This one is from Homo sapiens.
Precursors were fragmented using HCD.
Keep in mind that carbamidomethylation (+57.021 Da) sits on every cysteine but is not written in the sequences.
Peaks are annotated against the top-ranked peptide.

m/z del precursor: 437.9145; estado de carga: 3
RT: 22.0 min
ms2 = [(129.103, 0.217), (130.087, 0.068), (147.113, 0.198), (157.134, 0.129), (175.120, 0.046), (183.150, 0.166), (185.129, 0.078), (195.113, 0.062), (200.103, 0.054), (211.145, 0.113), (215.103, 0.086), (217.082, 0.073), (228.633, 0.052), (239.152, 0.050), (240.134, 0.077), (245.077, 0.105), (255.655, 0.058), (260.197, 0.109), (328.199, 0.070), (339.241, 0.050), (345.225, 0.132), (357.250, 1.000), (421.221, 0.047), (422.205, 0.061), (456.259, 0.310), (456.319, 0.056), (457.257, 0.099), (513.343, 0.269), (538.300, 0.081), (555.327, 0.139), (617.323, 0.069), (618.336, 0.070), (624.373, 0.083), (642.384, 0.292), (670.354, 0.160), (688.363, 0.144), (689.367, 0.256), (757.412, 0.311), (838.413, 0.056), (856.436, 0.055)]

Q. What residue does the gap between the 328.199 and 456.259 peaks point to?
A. Taking the difference yields 128.060, in agreement with glutamine (Q), residue mass 128.059.

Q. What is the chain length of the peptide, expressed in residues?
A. 12 amino acid residues.

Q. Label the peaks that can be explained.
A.
  129.103 y1-H2O
  130.087 y1-NH3
  147.113 y1
  183.150 internal-PL-CO
  200.103 internal-QA
  211.145 internal-PL
  215.103 internal-VD
  217.082 internal-DE-CO
  228.633 b4++
  239.152 b2-H2O
  240.134 b2-NH3
  245.077 internal-DE
  260.197 y2
  328.199 b3
  339.241 y3-H2O
  357.250 y3
  456.259 b4
  456.319 y4
  513.343 y5
  538.300 b5-NH3
  555.327 b5
  624.373 y6-H2O
  642.384 y6
  670.354 b6
  757.412 y7
  838.413 b8-H2O

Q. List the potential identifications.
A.
1) KQAQVDEGVPLK (99%)

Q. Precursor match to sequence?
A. The calculated m/z comes out at 437.9137, for an error of +1.7 ppm.

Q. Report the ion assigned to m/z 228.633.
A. That peak, m/z 228.633, is b4++: the first 4 residues (KQAQ), charge 2+.